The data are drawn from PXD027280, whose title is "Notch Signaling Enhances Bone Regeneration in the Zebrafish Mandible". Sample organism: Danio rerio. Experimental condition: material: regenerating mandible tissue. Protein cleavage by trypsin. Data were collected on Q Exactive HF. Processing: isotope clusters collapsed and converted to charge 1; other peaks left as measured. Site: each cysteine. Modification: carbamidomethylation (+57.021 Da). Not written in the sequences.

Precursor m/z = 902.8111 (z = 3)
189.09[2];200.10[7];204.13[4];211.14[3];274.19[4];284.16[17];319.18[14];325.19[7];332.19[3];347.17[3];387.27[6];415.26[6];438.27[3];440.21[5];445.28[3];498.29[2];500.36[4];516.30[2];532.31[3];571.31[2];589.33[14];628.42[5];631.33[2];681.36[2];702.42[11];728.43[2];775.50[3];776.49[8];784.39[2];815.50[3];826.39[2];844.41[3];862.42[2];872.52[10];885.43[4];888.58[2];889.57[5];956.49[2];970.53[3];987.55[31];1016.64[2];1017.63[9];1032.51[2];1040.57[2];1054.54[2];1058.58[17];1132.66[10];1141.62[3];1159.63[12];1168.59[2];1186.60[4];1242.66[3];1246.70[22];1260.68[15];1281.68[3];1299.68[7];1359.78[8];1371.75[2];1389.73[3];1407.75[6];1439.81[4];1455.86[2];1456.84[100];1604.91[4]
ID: STLITDGSSPINLFTTAN[Deamidated]GLLGSLQGK
Probability correct: 0.99
Molecular formula: C118H196N30O42
Error: -0.3 ppm
Bond coverage: 19 of 26
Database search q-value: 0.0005
Source protein: Major vault protein (mvp, Q6P3L0)
Species: Danio rerio
Order not fixed by the main ion series: S1-T2, G7-S9, P10-N12, G26-K27
Ions assigned: b2 189.09 | y2 204.13 | internal PI 211.14 | b3-H2O 284.16 | internal PIN 325.19 | y3 332.19 | b4 415.26 | internal PINL 438.27 | y4 445.28 | b5-H2O 498.29 | b5 516.30 | y5 532.31 | y6 589.33 | b6 631.33 | y7 702.42 | y8 815.50 | b9-H2O 844.41 | b9 862.42 | y9 872.52 | y10-NH3 970.53 | y10 987.55 | y11-H2O 1040.57 | b11-H2O 1054.54 | y11 1058.58 | y12-H2O 1141.62 | y12 1159.63 | b12-H2O 1168.59 | b12 1186.60 | y13-H2O 1242.66 | y13 1260.68 | b13-H2O 1281.68 | b13 1299.68 | y14-H2O 1389.73 | y14 1407.75